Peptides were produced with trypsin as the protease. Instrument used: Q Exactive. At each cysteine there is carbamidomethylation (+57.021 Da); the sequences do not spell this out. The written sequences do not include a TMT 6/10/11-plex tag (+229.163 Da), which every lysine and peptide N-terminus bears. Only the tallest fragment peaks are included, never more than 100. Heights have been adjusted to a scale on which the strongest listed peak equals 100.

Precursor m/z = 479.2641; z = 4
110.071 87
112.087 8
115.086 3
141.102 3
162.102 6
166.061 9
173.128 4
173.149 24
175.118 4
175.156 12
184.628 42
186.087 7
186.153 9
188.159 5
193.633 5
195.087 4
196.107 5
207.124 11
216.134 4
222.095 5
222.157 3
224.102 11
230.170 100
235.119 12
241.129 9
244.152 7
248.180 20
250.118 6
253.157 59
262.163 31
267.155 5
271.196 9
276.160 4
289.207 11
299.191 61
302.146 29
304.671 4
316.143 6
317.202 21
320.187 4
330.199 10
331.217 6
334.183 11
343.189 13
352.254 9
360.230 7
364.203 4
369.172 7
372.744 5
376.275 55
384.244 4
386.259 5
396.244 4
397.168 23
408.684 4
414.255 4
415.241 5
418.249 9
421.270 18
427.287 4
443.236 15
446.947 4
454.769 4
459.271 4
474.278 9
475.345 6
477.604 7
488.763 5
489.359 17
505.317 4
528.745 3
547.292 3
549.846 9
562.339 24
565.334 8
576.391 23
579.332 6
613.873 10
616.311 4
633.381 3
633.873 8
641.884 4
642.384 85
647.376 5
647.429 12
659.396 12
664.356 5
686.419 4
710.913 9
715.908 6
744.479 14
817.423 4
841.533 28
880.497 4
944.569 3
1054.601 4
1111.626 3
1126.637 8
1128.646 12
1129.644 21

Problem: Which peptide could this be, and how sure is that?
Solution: S(+79.97)PHGQTRPPASLK (confidence 0.99)

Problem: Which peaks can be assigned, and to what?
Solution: 376.28 (y1) | 489.36 (y2) | 576.39 (y3) | 647.43 (y4) | 744.48 (y5) | 372.74 (y5 2+) | 841.53 (y6) | 421.27 (y6 2+) | 549.85 (y8 2+) | 613.87 (y9 2+) | 642.38 (y10 2+) | 710.91 (y11 2+) | 474.28 (y11 3+) | 397.17 (b1) | 316.14 (b3 2+) | 408.68 (b5 2+) | 633.38 (y10-H2O 2+) | 633.87 (y10-NH3 2+) | 396.24 (b2-H3PO4) | 267.16 (b3-H3PO4 2+) | 528.75 (b7-NH3 2+) | 664.36 (b11-H3PO4 2+) | 369.17 (a1) | 454.77 (precursor-H3PO4 4+) | 443.24 (internal GQTR) | 110.07 (immonium H) | 112.09 (immonium R-NH3) | 230.17 (whole tag)

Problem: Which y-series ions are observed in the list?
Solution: y1, y2, y3, y4, y5, y6, y8, y9, y10 and y11.